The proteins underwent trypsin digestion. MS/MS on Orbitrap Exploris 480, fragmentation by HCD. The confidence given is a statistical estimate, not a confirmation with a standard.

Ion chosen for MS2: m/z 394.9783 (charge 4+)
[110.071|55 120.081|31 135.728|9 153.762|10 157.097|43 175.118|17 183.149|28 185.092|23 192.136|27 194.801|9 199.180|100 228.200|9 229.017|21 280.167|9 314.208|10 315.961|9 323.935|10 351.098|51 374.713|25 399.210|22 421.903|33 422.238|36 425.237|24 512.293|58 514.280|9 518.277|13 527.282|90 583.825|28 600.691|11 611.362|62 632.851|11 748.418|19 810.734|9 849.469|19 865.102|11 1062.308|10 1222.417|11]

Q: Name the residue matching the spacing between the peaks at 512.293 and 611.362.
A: Peak-to-peak difference 99.069; matches valine (V), residue mass 99.068.

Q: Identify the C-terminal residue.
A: R (arginine).

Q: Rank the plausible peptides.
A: LISPLGFTHVLHSR, 99%

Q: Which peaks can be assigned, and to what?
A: a2 at 199.18 | y9^2 at 527.28 | y5 at 611.36 | y4 at 512.29 | immonium H at 110.07 | internal-SP-28 at 157.10 | y11^3+i at 422.24 | y11^3 at 421.90 | immonium F at 120.08 | y10^2 at 583.83 | y6^2 at 374.71 | y7^2 at 425.24 | internal-SP at 185.09 | y3 at 399.21 | y7 at 849.47 | y6 at 748.42 | y1 at 175.12 | y9-18^2 at 518.28 | b3 at 314.21